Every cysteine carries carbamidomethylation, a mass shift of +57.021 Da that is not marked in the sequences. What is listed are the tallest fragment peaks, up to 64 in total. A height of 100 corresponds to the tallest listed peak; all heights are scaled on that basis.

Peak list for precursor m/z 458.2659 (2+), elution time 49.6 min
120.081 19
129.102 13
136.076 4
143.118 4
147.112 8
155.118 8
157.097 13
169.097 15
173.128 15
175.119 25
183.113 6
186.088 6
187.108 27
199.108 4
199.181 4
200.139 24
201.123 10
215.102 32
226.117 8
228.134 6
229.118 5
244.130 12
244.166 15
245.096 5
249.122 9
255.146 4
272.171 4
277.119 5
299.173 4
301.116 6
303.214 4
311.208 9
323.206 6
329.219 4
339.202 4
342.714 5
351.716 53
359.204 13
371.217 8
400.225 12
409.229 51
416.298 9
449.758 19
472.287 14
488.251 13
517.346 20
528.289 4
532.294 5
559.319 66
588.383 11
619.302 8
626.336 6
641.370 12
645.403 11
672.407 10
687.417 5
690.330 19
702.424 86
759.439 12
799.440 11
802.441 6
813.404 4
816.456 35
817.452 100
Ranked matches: {"VGSISISPR": "highly likely, 95%"}
Formula: C39H70N12O13
Calculated monoisotopic mass: 914.5185 Da
Matched intensity: 27%
Cleavages seen: 8 of 8
Neutral mass: 914.517 Da
Residues the ladder does not order: none
Annotated peaks: a2 (129.102); b2 (157.097); y1 (175.119); b3-H2O (226.117); y4-NH3^2 (228.134); b3 (244.130); y2-NH3 (255.146); y2 (272.171); b4-H2O (339.202); y3 (359.204); y7-H2O^2 (371.217); precursor-NH3^2 (449.758); y4 (472.287); y5 (559.319); y6 (672.407); y7 (759.439); y8 (816.456)

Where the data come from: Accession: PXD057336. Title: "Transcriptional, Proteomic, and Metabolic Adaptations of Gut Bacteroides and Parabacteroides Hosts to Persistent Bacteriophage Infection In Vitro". enzyme=trypsin. The instrument in this experiment was Orbitrap Exploris 480; ions were fragmented by HCD.